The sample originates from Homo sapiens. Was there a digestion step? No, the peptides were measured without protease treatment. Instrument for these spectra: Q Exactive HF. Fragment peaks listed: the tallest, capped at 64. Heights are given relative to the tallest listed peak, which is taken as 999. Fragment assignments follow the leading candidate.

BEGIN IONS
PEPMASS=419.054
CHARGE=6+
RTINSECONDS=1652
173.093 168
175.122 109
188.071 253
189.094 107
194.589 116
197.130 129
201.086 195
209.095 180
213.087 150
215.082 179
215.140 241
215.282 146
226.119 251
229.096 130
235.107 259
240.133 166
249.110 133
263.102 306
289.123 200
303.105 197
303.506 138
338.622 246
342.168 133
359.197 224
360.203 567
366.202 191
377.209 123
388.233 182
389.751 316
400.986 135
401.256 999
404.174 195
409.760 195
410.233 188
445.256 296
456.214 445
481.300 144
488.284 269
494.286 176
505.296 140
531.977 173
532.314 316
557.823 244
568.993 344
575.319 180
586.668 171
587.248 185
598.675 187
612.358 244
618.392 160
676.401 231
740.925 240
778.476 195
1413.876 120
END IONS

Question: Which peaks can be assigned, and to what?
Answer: 249.110 is y2 | 359.197 is y3-H2O | 377.209 is y3 | 481.300 is y8 2+ | 494.286 is y12 3+ | 505.296 is y4 | 531.977 is y13 3+ | 532.314 is y13 3+ M+1 | 598.675 is y15 3+ | 612.358 is y10 2+ | 618.392 is y5 | 676.401 is y11 2+ | 740.925 is y12 2+

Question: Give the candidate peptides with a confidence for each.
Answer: [+42.0106]-SDKPDMAEIEKFDKSKLKKTE
Certainty: 0.98